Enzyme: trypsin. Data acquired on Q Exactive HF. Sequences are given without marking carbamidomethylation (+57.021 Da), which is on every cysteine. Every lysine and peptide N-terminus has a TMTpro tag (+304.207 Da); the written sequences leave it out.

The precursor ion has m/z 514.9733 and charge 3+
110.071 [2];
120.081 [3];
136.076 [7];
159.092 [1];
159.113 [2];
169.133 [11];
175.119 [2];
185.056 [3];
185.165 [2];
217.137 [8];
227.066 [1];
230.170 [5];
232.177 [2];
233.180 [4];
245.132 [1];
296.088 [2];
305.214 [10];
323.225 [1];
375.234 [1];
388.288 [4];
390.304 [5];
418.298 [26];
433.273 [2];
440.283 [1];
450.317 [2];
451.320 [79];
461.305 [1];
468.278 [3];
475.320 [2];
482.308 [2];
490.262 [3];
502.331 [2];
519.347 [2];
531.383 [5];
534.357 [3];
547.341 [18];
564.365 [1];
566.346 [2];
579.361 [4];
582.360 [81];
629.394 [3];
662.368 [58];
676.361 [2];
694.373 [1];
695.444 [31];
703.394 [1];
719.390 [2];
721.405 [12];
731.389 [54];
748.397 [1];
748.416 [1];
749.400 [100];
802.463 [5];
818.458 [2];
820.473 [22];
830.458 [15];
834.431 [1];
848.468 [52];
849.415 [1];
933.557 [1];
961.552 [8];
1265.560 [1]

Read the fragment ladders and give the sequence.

The 3+ precursor at m/z 514.9733 corresponds to a neutral mass of 1541.898 Da.

From a start of water plus a proton (19.018), the y ions read from the C-terminal end:
y1 451.320: +432.302 = K(+304.21)
y2 582.360: +131.040 = M
y3 695.444: +113.084 = L/I
Subtract the last y ion from the whole peptide (MH+): 847.46 = an unresolved gap

b series, N-terminal end first, starting from the mass of a proton (1.007):
b1 418.298: +417.291 = L/I with the terminal +304.21
b2 547.341: +129.043 = E
b3 662.368: +115.027 = D
b4 749.400: +87.032 = S
b5 848.468: +99.068 = V
b6 961.552: +113.084 = L/I
Remaining mass between the last b ion and MH+ - H2O: 563.34 = a gap that fits K(+304.21) + M (order open)

Record: peptide LEDSVLMK, matched; mass 1541.898 Da, calculated. Caveat: nothing in these steps tells L from I.

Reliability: very high, 99%
What each peak is: 451.320 (y1 +K); 582.360 (y2 +M); 695.444 (y3 +L); 418.298 (b1 +L); 547.341 (b2 +E); 662.368 (b3 +D); 749.400 (b4 +S); 848.468 (b5 +V); 961.552 (b6 +L); 731.389 (b4-H2O); 830.458 (b5-H2O); 390.304 (a1); 519.347 (a2); 721.405 (a4); 820.473 (a5); 933.557 (a6); 217.137 (internal LM-CO); 245.132 (internal LM); 305.214 (whole tag)